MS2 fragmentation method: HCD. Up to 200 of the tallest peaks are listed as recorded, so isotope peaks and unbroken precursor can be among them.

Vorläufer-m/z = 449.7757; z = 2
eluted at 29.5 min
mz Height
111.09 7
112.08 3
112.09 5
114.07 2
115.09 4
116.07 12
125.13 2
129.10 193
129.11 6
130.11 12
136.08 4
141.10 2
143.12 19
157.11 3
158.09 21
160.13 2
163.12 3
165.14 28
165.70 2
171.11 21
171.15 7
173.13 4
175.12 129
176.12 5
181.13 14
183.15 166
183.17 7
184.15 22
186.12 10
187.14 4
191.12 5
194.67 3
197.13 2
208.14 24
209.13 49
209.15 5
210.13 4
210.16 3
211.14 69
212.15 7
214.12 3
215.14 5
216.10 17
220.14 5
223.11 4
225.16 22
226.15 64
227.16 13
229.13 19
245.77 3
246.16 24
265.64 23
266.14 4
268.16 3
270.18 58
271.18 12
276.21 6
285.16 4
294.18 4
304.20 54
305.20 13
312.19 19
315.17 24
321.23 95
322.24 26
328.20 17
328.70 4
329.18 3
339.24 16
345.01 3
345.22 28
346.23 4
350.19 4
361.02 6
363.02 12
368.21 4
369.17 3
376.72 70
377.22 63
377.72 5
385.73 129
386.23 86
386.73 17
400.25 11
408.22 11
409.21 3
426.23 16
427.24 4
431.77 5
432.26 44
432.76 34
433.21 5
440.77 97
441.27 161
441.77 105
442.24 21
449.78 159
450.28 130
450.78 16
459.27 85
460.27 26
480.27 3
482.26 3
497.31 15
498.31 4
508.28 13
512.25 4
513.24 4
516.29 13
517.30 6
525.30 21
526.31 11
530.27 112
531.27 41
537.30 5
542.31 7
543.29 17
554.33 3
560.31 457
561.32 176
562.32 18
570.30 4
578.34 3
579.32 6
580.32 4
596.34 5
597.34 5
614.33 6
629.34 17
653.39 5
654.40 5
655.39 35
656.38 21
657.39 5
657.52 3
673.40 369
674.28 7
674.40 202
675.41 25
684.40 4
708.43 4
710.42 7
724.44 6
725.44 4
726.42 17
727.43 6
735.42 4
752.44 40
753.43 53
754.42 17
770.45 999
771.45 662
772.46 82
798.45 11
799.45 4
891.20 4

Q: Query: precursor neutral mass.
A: 897.537 Da = 2 × (m/z − 1.00728).

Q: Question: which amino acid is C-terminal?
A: It is arginine (R).

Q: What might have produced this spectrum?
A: KPLTNVAR 0.99

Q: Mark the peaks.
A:
770.45 y7+
771.45 y7+ M+1
560.31 y5+
673.40 y6+
674.40 y6+ M+1
561.32 y5+ M+1
183.15 internal PL-CO
449.78 precursor++
450.28 precursor++ M+1
175.12 y1+
385.73 y7++
440.77 precursor-H2O++
321.23 b3-H2O+
386.23 y7++ M+1
459.27 y4+
772.46 y7+ M+2
376.72 y7-H2O++
211.14 internal PL
226.15 b2+
377.22 y7-H2O++ M+1
753.43 y7-NH3+
209.13 b2-NH3+
752.44 y7-H2O+
655.39 y6-H2O+
345.22 y3+
460.27 y4+ M+1
675.41 y6+ M+2
315.17 internal TNV
246.16 y2+
208.14 b2-H2O+
184.15 internal PL-CO M+1
442.24 y4-NH3+
158.09 y1-NH3+
171.11 internal VA
525.30 internal PLTNV
143.12 internal VA-CO
229.13 y2-NH3+
312.19 internal PLT
562.32 y5+ M+2
216.10 internal TN
543.29 y5-NH3+
328.20 y3-NH3+
386.73 y7++ M+2
426.23 internal PLTN
339.24 b3+
450.78 precursor++ M+2
227.16 b2+ M+1
526.31 internal PLTNV M+1
186.12 internal NV-CO
212.15 internal PL M+1
542.31 y5-H2O+
129.11 Imm-R
724.44 b7+
377.72 y7-H2O++ M+2
596.34 internal PLTNVA
209.15 b2-H2O+ M+1
537.30 b5-NH3+
653.39 b6+
112.09 Imm-R-NH3
215.14 internal LT
176.12 y1+ M+1
210.13 b2-NH3+ M+1
427.24 internal PLTN M+1
294.18 internal PLT-H2O
187.14 internal LT-CO
346.23 y3+ M+1
725.44 b7+ M+1
285.16 internal NVA
554.33 b5+
214.12 internal NV
329.18 internal LTN
157.11 y1-H2O+

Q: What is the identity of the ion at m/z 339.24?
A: The ion observed at m/z 339.24 is b3+. It represents the first 3 residues (KPL), charge 1+.

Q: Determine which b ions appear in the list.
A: b2, b3, b5, b6 and b7.